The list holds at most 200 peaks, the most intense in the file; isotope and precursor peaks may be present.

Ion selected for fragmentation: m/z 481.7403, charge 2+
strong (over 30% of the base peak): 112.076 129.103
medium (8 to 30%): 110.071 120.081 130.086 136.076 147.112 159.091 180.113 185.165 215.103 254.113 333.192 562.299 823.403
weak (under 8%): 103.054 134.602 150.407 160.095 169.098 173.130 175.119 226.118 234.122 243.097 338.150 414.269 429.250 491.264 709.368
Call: [Acetyl]-PNFAGTWK
Match confidence: 99%
Not ruled out: none found
Modifications: acetylation on the N-terminus | Chemical formula: C46H63N11O12 | Error: +0.3 ppm | Matched intensity: 71% | Source protein: Cellular retinoic acid-binding protein 1 (CRABP1, P29762) | Protein positions: 2-9 | Organism: Homo sapiens | Measured neutral mass: 961.466 Da
Interpreted peaks:
112.076	a1
129.103	y1-H2O
159.091	immonium W
120.081	immonium F
823.403	y7
254.113	b2
333.192	y2
130.086	y1-NH3
562.299	y5
147.112	y1
491.264	y4
709.368	y6
226.118	a2
160.095	immonium W iso1

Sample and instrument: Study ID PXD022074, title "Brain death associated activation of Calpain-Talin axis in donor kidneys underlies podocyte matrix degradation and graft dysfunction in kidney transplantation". The biological source of the sample is Homo sapiens. Conditions of this sample: run type: fraction series; material: kidney cortex biopsy, pooled; fraction: gel slice 23. The sample was digested using trypsin. Mass spectrometer used: Q Exactive HF.